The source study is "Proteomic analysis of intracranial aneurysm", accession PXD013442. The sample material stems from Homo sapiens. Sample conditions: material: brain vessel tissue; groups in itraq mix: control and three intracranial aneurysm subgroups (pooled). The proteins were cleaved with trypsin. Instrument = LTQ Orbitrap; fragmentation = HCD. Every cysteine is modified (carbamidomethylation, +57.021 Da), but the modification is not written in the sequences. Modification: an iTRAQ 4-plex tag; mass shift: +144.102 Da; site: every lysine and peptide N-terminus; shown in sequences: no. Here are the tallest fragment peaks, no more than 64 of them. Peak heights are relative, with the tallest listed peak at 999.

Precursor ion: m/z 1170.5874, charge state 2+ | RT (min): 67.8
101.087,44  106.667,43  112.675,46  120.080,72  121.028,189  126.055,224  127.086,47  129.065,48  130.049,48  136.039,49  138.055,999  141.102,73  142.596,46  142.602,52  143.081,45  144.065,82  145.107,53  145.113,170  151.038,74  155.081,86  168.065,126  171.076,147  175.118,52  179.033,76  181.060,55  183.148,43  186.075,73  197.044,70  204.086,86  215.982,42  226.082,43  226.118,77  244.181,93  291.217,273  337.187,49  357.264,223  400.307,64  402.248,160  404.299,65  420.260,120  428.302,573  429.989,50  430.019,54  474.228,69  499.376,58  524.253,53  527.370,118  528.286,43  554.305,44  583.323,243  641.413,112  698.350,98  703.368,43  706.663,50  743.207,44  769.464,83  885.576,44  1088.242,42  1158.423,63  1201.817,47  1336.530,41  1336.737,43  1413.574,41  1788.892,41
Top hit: VLAVNQENEQLMEDYEK
Reliability: near certain, 99%
Modified residues: only the fixed ones | Molecular formula: C95[13C]6H162N24[15N]2O35S | Monoisotopic mass: 2339.1559 Da | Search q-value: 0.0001 | Neutral mass: 2339.160 Da | Order not fixed by the main ion series: Q6-E13
Matched peaks:
101.087,44(none)  106.667,43(none)  112.675,46(none)  120.080,72(none)  121.028,189(none)  126.055,224(none)  127.086,47(none)  129.065,48(none)  130.049,48(none)  136.039,49(none)  138.055,999(none)  141.102,73(none)  142.596,46(none)  142.602,52(none)  143.081,45(none)  144.065,82(none)  145.107,53(none)  145.113,170(none)  151.038,74(none)  155.081,86(none)  168.065,126(none)  171.076,147(none)  175.118,52(none)  179.033,76(none)  181.060,55(none)  183.148,43(none)  186.075,73(none)  197.044,70(none)  204.086,86(none)  215.982,42(none)  226.082,43(none)  226.118,77(none)  244.181,93(b1)  291.217,273(y1)  337.187,49(none)  357.264,223(b2)  400.307,64(a3)  402.248,160(y2-H2O)  404.299,65(none)  420.260,120(y2)  428.302,573(b3)  429.989,50(none)  430.019,54(none)  474.228,69(none)  499.376,58(a4)  524.253,53(none)  527.370,118(b4)  528.286,43(none)  554.305,44(none)  583.323,243(y3)  641.413,112(b5)  698.350,98(y4)  703.368,43(none)  706.663,50(none)  743.207,44(none)  769.464,83(none)  885.576,44(none)  1088.242,42(none)  1158.423,63(none)  1201.817,47(none)  1336.530,41(none)  1336.737,43(none)  1413.574,41(none)  1788.892,41(none)